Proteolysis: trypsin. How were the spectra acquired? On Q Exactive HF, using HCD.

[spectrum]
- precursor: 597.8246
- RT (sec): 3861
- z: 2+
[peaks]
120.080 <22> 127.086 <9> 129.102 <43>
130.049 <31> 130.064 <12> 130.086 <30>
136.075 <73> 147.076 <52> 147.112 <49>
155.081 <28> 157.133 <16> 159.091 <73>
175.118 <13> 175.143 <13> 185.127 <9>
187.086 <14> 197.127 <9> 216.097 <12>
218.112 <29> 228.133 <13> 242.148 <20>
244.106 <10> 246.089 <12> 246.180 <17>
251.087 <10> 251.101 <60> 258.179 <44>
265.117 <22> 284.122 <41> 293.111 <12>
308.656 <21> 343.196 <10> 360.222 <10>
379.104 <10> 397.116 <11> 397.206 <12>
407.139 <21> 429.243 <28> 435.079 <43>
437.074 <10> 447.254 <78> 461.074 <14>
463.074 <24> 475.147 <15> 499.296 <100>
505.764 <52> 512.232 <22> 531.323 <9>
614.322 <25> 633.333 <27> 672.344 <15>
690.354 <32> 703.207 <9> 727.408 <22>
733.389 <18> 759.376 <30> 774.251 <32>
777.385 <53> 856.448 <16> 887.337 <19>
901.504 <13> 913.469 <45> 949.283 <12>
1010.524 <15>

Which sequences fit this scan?
#1 LAPGEIDPLNR: firm

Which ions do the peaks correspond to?
175.118: y1, 499.296: y4, 614.322: y5, 727.408: y6, 856.448: y7, 913.469: y8, 1010.524: y9, 505.764: y9^2, 185.127: b2, 157.133: a2

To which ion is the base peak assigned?
That's y4 at m/z 499.296, in other words the last 4 residues (PLNR), charge 1+.

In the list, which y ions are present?
y1, y4, y5, y6, y7, y8 and y9.

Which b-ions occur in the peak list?
b2.